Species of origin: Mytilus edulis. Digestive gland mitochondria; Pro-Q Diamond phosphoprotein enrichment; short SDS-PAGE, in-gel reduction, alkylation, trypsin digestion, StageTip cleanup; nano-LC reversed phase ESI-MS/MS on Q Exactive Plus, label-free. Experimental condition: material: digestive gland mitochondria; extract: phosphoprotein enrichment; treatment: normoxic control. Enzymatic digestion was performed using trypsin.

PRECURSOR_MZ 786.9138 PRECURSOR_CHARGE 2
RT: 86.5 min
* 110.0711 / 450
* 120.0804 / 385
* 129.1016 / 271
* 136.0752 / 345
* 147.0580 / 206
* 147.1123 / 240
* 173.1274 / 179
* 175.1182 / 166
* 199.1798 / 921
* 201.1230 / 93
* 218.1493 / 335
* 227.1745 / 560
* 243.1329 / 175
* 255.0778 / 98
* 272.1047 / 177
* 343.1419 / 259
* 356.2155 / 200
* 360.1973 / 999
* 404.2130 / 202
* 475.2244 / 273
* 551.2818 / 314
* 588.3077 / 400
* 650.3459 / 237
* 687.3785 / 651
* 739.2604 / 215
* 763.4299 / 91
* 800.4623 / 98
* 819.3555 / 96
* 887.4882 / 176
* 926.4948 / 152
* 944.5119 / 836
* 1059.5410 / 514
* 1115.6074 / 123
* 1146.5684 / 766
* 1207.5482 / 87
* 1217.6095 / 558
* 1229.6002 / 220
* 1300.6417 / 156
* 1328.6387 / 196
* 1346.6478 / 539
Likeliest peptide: LIEASDGSIVIDGQR (99%)
Formula: C66H113N19O25; Precursor error: -1.6 ppm; Explained intensity: 65%; Order taken from the database: G13-Q14
Assigned peaks: {"173.13": "int. SI-CO", "175.12": "y1", "199.18": "a2", "201.12": "int. SI", "227.17": "b2", "243.13": "int. IE", "356.22": "b3", "360.20": "y3", "475.22": "y4", "588.31": "y5", "687.38": "y6", "800.46": "y7", "887.49": "y8", "926.49": "y9-H2O", "944.51": "y9", "1059.54": "y10", "1146.57": "y11", "1217.61": "y12", "1328.64": "y13-H2O", "1346.65": "y13"}